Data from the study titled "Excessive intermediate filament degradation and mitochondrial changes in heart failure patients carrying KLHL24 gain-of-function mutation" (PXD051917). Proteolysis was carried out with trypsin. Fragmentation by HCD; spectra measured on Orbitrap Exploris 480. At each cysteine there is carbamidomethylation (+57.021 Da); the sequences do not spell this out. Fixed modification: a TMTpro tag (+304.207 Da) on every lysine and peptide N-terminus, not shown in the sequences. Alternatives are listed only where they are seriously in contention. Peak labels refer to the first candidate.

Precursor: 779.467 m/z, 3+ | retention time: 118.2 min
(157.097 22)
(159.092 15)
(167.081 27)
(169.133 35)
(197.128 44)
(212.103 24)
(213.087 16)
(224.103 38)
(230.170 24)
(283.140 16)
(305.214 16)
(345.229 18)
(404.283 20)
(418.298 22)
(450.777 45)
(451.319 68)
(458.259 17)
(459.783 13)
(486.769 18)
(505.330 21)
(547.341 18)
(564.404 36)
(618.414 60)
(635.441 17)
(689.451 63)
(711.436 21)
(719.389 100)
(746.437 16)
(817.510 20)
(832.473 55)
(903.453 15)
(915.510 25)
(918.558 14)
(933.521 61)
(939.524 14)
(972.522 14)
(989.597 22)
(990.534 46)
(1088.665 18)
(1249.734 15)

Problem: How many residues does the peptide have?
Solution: It has 17 residues.

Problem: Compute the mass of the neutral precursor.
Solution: By the relation M = (m/z − 1.00728) × 3, M is 2335.379 Da.

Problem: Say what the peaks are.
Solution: y1+ 451.319, b4+ 689.451, b3+ 618.414, y2+ 564.404, b7+ 989.597, b2+ 505.330, b1+ 404.283, b5+ 817.510, b8+ 1088.665, y3+ 635.441, intact tag 305.214, y6+ 939.524, b6+ 918.558

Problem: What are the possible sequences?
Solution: VTLAQTAVPVLCGSALK (confidence 0.99)